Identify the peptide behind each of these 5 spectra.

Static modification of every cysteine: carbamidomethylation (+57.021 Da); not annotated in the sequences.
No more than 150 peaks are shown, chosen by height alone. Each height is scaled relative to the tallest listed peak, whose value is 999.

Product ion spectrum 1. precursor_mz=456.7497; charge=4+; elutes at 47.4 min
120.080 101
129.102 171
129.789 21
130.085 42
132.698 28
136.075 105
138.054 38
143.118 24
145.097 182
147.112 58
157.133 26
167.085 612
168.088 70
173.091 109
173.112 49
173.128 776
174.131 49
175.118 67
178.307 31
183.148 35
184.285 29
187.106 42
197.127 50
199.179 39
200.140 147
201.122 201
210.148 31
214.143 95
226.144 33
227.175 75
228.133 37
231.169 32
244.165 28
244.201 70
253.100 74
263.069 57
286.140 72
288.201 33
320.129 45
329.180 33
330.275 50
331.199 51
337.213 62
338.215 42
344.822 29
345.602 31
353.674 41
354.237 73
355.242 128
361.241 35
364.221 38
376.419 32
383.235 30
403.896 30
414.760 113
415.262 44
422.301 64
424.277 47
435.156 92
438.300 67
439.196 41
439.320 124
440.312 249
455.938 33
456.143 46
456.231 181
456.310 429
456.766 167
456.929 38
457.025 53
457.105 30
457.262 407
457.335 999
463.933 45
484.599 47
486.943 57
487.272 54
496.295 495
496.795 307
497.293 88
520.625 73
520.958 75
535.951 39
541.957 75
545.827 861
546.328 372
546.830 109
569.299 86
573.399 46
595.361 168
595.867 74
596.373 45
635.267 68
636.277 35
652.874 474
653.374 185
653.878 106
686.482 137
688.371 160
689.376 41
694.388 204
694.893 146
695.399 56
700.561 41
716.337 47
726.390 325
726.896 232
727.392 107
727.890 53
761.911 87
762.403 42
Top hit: TVTAM[+15.9949]DVVYALKRQGR
Estimated confidence: 0.99
Also possible: n/a
Precursor error: -1.5 ppm | Cleavages seen: 9 of 15 | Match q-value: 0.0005
Peaks accounted for: immonium Y at 136.075, int TA-CO at 145.097, int TA at 173.091, a2 at 173.128, a2+i at 174.131, y1 at 175.118, b2 at 201.122, int M[+15.9949]D at 263.069, int TAM[+15.9949] at 320.129, y8³⁺ at 331.199, y9³⁺ at 364.221, y7²⁺ at 414.760, y7²⁺+i at 415.262, int TAM[+15.9949]D at 435.156, y12³⁺ at 484.599, y8²⁺ at 496.295, y8²⁺+i at 496.795, y8²⁺+2i at 497.293, y14³⁺ at 541.957, y9²⁺ at 545.827, y9²⁺+i at 546.328, y9²⁺+2i at 546.830, y10²⁺ at 595.361, y10²⁺+i at 595.867, y10²⁺+2i at 596.373, b6 at 635.267, y11²⁺ at 652.874, y11²⁺+i at 653.374, y11²⁺+2i at 653.878, y12-CH4SO²⁺ at 694.388, y12-CH4SO²⁺+i at 694.893, y12-CH4SO²⁺+2i at 695.399, b7-H2O at 716.337, y12²⁺ at 726.390, y12²⁺+i at 726.896, y12²⁺+2i at 727.392, y12²⁺+3i at 727.890, y13²⁺ at 761.911

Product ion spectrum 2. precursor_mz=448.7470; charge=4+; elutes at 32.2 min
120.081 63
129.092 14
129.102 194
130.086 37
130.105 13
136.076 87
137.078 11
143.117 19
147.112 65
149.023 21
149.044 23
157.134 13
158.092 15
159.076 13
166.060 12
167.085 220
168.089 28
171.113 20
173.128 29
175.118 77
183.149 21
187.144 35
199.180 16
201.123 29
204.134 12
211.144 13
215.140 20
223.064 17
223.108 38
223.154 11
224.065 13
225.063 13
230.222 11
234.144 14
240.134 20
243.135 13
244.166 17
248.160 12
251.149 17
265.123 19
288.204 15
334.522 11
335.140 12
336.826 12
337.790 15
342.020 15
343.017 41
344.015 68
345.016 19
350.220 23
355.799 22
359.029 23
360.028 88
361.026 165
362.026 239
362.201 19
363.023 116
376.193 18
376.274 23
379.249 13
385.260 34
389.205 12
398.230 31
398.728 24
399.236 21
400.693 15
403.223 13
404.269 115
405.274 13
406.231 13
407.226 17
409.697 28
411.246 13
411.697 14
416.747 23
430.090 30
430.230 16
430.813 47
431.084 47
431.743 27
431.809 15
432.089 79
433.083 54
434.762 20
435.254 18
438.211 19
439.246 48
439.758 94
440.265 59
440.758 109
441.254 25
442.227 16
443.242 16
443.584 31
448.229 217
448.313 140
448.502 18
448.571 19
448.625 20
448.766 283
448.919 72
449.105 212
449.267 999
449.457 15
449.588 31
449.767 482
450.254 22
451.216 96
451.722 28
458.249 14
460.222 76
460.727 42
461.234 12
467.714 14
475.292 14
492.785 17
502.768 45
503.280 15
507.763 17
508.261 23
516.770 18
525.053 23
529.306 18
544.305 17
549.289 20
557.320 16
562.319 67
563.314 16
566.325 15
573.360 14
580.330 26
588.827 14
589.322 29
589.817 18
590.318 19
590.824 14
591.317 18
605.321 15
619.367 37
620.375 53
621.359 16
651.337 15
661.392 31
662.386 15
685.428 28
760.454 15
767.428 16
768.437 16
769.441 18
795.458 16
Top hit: HLQTHSNTIVVSLQSK
Estimated confidence: 0.90
Also possible: n/a
Precursor error: -2.8 ppm | Cleavages seen: 9 of 15 | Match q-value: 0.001
Peaks accounted for: y1-H2O at 129.102, y1-NH3 at 130.086, y1-H2O+i at 130.105, y1 at 147.112, a2 at 223.154, y2 at 234.144, b2 at 251.149, y3 at 362.201, b7-H2O²⁺ at 400.693, b7²⁺ at 409.697, b8-H2O²⁺ at 451.216, b8²⁺ at 460.222, b8²⁺+i at 460.727, b9-H2O²⁺ at 507.763, y5-H2O at 544.305, b15³⁺ at 549.289, y5 at 562.319, y6 at 661.392, y7 at 760.454

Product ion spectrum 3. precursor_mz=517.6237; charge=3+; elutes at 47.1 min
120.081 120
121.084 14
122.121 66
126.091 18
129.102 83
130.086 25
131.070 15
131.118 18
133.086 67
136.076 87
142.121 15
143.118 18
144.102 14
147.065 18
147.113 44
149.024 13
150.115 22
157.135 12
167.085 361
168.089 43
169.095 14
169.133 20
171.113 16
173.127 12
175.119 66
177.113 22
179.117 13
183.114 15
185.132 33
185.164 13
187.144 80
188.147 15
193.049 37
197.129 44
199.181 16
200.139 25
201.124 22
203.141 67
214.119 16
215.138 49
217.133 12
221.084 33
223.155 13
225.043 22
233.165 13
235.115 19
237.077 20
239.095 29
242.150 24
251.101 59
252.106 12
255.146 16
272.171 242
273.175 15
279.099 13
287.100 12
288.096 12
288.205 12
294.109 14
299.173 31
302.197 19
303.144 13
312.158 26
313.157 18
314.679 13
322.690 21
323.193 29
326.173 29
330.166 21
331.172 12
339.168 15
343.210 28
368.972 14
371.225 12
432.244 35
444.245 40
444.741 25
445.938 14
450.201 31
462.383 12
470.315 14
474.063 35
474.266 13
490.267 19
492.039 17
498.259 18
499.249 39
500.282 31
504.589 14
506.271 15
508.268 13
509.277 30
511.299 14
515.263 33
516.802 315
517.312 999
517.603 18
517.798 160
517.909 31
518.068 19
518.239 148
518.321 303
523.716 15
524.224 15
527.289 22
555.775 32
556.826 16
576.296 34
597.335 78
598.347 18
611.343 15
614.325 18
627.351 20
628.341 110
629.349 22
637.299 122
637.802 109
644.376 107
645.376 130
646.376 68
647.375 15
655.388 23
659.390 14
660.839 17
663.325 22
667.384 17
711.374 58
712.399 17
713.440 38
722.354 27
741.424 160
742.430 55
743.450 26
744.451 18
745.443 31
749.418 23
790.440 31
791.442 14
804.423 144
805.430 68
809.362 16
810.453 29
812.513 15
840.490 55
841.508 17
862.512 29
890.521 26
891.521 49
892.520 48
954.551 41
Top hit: TRAADLLVNPLDPR
Estimated confidence: 0.99
Also possible: n/a
Precursor error: -5.4 ppm | Cleavages seen: 8 of 13 | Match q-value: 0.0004
Peaks accounted for: y1 at 175.119, y2-NH3 at 255.146, y2 at 272.171, y2+i at 273.175, y5²⁺ at 299.173, b6²⁺ at 314.679, int PLD at 326.173, y4 at 500.282, b5 at 515.263, y5 at 597.335, b6 at 628.341, b6+i at 629.349, y6 at 711.374, b7 at 741.424, b7+i at 742.430, y7 at 810.453, b8 at 840.490, b9 at 954.551

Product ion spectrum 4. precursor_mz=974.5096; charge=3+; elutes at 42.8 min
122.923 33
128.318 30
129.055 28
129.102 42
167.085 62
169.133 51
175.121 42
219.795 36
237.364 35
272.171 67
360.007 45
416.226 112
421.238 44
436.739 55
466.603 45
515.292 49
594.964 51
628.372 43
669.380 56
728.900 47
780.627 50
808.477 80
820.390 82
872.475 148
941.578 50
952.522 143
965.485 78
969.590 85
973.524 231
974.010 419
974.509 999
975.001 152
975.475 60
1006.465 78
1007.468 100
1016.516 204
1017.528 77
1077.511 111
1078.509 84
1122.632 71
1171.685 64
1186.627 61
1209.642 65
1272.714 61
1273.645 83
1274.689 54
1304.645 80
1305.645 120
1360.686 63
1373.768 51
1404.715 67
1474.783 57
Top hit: PVTVTRTTITTTTTSSSGLGSPM[+15.9949]IVGSPR
Estimated confidence: 0.99
Also possible: n/a
Precursor error: -3.6 ppm | Cleavages seen: 15 of 28 | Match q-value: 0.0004
Peaks accounted for: a2 at 169.133, y1 at 175.121, y2 at 272.171, y4 at 416.226, y8²⁺ at 436.739, y5 at 515.292, y6 at 628.372, b14-H2O²⁺ at 728.900, y8 at 872.475, a9 at 941.578, y10-CH4SO at 952.522, b9 at 969.590, p³⁺ at 974.509, y10 at 1016.516, y10+i at 1017.528, y12-CH4SO at 1122.632, b11 at 1171.685, y12 at 1186.627, b12 at 1272.714, y13 at 1273.645, y14 at 1360.686, b13 at 1373.768, b14 at 1474.783

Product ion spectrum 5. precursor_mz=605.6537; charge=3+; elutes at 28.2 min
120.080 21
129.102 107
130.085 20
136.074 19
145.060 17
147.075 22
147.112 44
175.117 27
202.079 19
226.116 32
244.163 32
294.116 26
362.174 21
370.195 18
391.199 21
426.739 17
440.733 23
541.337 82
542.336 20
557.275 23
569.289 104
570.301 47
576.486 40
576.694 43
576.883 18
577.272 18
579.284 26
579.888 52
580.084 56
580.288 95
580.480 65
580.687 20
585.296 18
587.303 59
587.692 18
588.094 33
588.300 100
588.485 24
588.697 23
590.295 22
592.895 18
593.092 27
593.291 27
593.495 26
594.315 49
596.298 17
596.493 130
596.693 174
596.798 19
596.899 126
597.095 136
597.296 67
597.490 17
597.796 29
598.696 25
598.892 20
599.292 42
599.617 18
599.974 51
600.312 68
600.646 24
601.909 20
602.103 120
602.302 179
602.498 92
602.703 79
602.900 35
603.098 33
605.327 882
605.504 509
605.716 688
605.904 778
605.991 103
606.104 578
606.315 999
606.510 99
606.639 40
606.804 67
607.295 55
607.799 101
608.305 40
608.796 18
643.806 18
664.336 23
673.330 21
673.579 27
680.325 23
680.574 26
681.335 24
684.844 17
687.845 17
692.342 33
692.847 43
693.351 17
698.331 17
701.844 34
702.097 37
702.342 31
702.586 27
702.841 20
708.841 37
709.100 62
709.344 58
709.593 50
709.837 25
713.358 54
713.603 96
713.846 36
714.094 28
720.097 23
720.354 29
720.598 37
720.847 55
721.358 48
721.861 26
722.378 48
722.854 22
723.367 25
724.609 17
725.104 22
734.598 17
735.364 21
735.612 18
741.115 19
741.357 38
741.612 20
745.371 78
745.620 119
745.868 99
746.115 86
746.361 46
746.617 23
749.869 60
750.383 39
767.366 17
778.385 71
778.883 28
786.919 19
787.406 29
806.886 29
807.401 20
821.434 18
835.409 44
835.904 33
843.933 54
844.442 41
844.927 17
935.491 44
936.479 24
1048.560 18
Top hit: KNKGDSHLNVQVSNFK
Estimated confidence: 0.90
Also possible: n/a
Precursor error: -2.3 ppm | Cleavages seen: 9 of 15 | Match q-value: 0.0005
Peaks accounted for: immonium F at 120.080, y1-H2O at 129.102, y1-NH3 at 130.085, y1 at 147.112, b2-NH3 at 226.116, y3-NH3 at 391.199, b8²⁺ at 440.733, y5 at 594.315, p-NH3³⁺ at 599.974, p-NH3³⁺+i at 600.312, p-NH3³⁺+2i at 600.646, b11-H2O²⁺ at 602.302, y13-H2O²⁺ at 713.846, y6 at 722.378, y13²⁺ at 722.854, b7 at 767.366, y14-NH3²⁺ at 778.385, y14-NH3²⁺+i at 778.883, y14²⁺ at 786.919, y7 at 821.434, y15-NH3²⁺ at 835.409, y15-NH3²⁺+i at 835.904, y15²⁺ at 843.933, y15²⁺+i at 844.442, y8 at 935.491, y9 at 1048.560

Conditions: The sample originates from Homo sapiens. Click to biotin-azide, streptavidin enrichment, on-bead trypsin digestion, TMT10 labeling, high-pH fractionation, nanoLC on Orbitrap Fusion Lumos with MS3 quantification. The proteins were cleaved with trypsin. Instrument and fragmentation method: Orbitrap Fusion Lumos, HCD.